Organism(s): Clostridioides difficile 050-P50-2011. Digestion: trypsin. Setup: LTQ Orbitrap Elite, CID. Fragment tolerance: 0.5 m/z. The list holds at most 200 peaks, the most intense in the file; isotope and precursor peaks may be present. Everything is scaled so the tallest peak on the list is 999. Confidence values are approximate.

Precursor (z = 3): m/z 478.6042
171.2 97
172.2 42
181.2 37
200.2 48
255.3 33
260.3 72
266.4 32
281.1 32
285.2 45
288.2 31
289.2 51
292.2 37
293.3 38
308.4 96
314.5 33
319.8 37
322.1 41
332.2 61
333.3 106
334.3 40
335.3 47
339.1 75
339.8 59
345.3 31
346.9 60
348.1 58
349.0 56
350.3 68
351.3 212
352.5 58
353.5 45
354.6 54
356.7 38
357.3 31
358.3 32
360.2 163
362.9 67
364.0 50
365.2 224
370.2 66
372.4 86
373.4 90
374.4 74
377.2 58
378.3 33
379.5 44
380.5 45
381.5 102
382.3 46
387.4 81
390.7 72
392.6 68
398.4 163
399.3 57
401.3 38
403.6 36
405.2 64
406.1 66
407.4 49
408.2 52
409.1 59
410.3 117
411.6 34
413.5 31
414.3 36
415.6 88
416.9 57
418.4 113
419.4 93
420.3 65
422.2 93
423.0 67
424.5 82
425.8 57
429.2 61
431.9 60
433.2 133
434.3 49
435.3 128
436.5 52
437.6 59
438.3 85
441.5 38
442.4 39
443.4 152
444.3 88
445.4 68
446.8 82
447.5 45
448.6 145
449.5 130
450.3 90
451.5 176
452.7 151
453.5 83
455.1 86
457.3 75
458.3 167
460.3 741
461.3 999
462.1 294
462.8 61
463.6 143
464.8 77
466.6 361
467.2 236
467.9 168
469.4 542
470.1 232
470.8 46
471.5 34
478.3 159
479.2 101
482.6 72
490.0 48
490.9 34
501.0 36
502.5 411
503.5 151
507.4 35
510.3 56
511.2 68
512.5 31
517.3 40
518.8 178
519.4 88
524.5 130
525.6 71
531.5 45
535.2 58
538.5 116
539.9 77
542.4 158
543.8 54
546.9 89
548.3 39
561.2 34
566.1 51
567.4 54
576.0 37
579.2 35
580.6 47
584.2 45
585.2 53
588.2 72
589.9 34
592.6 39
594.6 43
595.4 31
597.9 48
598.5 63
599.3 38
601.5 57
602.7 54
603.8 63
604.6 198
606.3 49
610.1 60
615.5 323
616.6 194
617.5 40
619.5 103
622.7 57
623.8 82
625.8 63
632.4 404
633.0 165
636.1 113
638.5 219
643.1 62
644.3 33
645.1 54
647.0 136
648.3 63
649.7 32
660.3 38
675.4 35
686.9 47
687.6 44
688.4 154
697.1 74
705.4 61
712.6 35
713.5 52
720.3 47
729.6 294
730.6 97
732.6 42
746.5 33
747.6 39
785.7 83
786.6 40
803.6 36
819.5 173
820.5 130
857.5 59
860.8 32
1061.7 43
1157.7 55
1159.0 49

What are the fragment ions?
171.2 b2+, 260.3 y2+, 308.4 y5++, 365.2 y6++, 373.4 y3+, 398.4 b4+, 399.3 b4+ isotope, 410.3 b8++, 466.6 b9++ or y8-H2O++, 502.5 y4+, 503.5 y4+ isotope, 518.8 y9++, 542.4 b6+, 615.5 y5+, 632.4 y11++, 705.4 b7+, 729.6 y6+, 730.6 y6+ isotope, 819.5 b8+, 1061.7 b10+

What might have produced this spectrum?
1) AVNLSGYNIEILK	high